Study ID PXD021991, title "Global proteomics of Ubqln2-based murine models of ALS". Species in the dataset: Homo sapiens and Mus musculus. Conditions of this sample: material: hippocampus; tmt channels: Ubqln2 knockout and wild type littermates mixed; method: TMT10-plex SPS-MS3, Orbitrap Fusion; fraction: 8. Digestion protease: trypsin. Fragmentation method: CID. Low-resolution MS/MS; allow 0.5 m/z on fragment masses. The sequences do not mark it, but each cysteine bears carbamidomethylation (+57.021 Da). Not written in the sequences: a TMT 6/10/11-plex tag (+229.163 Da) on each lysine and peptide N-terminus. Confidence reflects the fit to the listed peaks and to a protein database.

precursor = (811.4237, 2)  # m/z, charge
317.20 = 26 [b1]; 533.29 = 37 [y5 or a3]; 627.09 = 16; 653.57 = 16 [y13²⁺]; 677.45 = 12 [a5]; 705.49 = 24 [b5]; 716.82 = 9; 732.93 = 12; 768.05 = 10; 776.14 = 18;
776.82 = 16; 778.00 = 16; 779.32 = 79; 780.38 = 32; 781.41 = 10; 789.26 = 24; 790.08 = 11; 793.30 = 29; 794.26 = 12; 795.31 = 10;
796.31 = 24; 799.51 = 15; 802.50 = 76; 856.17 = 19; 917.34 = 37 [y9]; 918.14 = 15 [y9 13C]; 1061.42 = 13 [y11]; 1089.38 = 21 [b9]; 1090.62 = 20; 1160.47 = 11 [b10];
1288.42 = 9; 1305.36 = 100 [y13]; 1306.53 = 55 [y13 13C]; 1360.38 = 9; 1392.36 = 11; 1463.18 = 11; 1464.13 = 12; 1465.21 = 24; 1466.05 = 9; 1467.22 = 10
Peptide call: SPFGSPSAEALSSR - 99%
Mods: only the fixed ones
Chemical formula: C67[13C]4H113N18[15N]O24
Calculated mass: 1620.8310 Da
Share of listed intensity explained: 40%
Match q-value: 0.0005
Protein: GRB2-associated and regulator of MAPK protein (Garem1, Q3UFT3)
Location: 609-622
Organism: Mus musculus
Measured neutral mass: 1620.833 Da
Order not shown by the fragments: P2-F3, G4-S5, P6-E9, L11-R14